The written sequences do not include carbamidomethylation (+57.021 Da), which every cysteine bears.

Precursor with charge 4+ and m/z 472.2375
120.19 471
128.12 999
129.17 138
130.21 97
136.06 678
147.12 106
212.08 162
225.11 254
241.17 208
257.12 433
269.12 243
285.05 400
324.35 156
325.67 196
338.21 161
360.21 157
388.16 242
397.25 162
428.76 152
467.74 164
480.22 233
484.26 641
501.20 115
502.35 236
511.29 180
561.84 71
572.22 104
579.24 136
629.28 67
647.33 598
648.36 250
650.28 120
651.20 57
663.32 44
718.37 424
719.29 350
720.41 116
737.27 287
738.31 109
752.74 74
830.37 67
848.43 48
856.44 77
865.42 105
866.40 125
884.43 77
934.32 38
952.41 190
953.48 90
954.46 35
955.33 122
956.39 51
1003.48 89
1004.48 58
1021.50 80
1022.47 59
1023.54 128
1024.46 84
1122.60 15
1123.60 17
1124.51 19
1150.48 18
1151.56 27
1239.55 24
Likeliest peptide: (ac)-IEPNMHVASFAYSHIK (0.75)
Neutral mass: 1884.921 Da
What each peak is: 147.12 y1 +K, 397.25 y3 +HI, 484.26 y4 +S, 647.33 y5 +Y, 324.35 y5 2+, 718.37 y6 +A, 865.42 y7 +F, 952.41 y8 +S, 1023.54 y9 +A, 1122.60 y10 +V, 561.84 y10 2+, 752.74 y13 2+ +NMH, 866.40 y15 2+ +EP, 285.05 b2 +(ac)-IE, 934.32 b8, 1021.50 b9 +S, 511.29 b9 2+, 1239.55 b11 +FA, 629.28 y5-H2O, 848.43 y7-NH3, 1003.48 b9-H2O, 1150.48 b10-H2O, 1151.56 b10-NH3, 128.12 a1, 257.12 a2, 502.35 b9-H2O 2+ or y13 3+, 120.19 immonium F, 136.06 immonium Y, 648.36 y5 13C, 953.48 y8 13C, 1004.48 b9-H2O 13C, 1022.47 b9 13C, 1024.46 y9 13C

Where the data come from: The sample originates from Danio rerio. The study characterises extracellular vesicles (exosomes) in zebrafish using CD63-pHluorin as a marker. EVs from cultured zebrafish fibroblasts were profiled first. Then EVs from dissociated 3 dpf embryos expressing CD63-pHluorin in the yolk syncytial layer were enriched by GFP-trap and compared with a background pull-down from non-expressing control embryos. Conditions of this sample: material: extracellular vesicles. The peptides come from proteins digested with trypsin. Run on LTQ Orbitrap, fragmented with HCD. Fragment masses are of low resolution, good to about 0.5 m/z.